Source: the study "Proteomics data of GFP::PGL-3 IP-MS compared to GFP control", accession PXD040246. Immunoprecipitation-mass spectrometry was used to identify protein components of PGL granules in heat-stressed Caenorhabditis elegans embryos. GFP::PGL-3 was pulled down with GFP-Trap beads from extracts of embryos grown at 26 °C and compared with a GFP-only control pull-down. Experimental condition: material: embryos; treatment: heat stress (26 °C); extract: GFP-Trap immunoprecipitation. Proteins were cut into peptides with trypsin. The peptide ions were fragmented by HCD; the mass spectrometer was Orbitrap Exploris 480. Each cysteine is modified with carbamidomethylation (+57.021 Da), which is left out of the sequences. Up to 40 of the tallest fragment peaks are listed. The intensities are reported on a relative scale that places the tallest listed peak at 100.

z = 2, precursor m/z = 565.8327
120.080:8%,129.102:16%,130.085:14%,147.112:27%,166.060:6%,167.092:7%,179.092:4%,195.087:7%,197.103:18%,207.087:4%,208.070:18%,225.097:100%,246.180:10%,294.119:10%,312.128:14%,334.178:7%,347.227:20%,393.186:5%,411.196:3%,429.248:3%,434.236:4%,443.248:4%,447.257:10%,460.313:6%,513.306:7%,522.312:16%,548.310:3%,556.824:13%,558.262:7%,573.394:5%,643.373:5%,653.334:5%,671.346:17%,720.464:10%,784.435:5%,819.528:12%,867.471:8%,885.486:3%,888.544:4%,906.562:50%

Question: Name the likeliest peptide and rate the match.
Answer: SHSVFLITVK
Estimated confidence: 99%

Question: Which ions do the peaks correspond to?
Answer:
- y1, 147.112
- y2, 246.180
- y3, 347.227
- y4, 460.313
- y5, 573.394
- y6, 720.464
- y7, 819.528
- y8, 906.562
- y9^2, 522.312
- b2, 225.097
- b3, 312.128
- b4, 411.196
- b5, 558.262
- b6, 671.346
- b7, 784.435
- b8, 885.486
- b8^2, 443.248
- y1-18, 129.102
- y1-17, 130.085
- y8-18, 888.544
- y9-18^2, 513.306
- b2-18, 207.087
- b3-18, 294.119
- b4-18, 393.186
- b6-18, 653.334
- b8-18, 867.471
- b8-18^2, 434.236
- a2, 197.103
- precursor-18^2, 556.824
- int(SVFL), 447.257
- F immonium, 120.080

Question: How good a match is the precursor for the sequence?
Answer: Computed m/z 565.8320, giving +1.2 ppm error.